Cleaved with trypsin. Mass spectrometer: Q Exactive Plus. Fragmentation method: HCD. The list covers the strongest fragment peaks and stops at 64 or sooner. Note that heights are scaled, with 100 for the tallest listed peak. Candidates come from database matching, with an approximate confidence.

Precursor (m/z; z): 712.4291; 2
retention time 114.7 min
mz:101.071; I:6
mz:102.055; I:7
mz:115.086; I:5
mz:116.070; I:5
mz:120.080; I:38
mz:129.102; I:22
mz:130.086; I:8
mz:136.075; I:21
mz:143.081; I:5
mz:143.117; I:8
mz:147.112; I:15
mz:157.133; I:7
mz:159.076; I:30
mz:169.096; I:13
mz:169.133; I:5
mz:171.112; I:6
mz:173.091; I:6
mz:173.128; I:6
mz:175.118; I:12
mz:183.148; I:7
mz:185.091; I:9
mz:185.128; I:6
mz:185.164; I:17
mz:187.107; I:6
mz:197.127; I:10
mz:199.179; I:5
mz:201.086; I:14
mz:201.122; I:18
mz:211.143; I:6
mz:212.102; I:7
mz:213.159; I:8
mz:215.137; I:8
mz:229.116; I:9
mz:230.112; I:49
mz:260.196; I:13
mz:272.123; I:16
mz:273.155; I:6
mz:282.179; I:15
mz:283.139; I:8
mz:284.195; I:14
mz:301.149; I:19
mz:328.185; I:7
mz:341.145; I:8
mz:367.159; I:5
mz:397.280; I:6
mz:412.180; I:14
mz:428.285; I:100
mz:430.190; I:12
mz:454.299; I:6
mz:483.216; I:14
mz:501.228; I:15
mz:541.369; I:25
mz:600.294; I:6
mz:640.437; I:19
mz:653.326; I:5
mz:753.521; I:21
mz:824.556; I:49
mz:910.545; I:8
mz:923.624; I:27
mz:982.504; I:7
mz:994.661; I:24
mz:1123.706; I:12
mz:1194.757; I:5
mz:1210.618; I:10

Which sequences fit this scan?
  TGAAQ(deam)AVALVLPALK | secure, 99%

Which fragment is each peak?
115.086 -> int. AA-CO | 129.102 -> y1-H2O | 130.086 -> y1-NH3 | 143.081 -> int. AA | 143.117 -> int. AV-CO | 147.112 -> y1 | 157.133 -> int. AL-CO | 159.076 -> b2 | 169.096 -> int. PA | 171.112 -> int. AV | 173.091 -> int. AQ(deam)-CO | 183.148 -> int. LP-CO | 185.128 -> int. AL | 185.164 -> int. LV-CO | 201.086 -> int. AQ(deam) | 211.143 -> int. LP | 212.102 -> b3-H2O | 213.159 -> int. LV | 230.112 -> b3 | 260.196 -> y2 | 272.123 -> int. AAQ(deam) | 273.155 -> a4 | 282.179 -> int. LPA | 283.139 -> b4-H2O | 284.195 -> int. VAL | 301.149 -> b4 | 397.280 -> int. ALVL | 412.180 -> b5-H2O | 428.285 -> y4 | 430.190 -> b5 | 483.216 -> b6-H2O | 501.228 -> b6 | 541.369 -> y5 | 600.294 -> b7 | 640.437 -> y6 | 653.326 -> b8-H2O | 753.521 -> y7 | 824.556 -> y8 | 923.624 -> y9 | 994.661 -> y10 | 1123.706 -> y11

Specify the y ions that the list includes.
y1, y2, y4, y5, y6, y7, y8, y9, y10 and y11.

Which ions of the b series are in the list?
b2, b3, b4, b5, b6 and b7.